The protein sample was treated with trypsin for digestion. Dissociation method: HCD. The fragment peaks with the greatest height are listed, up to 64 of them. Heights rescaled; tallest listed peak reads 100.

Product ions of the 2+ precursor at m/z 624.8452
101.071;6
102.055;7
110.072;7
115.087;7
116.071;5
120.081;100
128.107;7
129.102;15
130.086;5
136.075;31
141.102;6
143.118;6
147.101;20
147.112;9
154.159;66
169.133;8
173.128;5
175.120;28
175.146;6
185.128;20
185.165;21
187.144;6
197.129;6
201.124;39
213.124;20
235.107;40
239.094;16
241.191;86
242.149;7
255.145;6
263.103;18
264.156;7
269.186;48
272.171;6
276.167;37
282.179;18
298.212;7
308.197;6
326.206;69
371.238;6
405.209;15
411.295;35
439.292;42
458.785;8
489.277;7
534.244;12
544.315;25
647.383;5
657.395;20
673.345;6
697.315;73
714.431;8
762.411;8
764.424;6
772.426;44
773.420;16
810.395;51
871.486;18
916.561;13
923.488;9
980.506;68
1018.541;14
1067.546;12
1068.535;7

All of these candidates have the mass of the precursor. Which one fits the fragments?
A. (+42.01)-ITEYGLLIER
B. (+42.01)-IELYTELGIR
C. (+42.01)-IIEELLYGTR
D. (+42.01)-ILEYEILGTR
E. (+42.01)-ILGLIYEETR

E fits best. Matches (b and y ions) = 1 for A, 1 for B, 4 for C, 4 for D and 10 for E.

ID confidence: 0.99
Assigned peaks: 175.120 is y(1) +R, 276.167 is y(2) +T, 405.209 is y(3) +E, 697.315 is y(5) +YE, 810.395 is y(6) +I, 923.488 is y(7) +L, 980.506 is y(8) +G, 269.186 is b(2) +(+42.01)-IL, 326.206 is b(3) +G, 439.292 is b(4) +L, 308.197 is b(3)-H2O, 128.107 is a(1), 241.191 is a(2), 298.212 is a(3), 411.295 is a(4), 102.055 is imm. E, 136.075 is imm. Y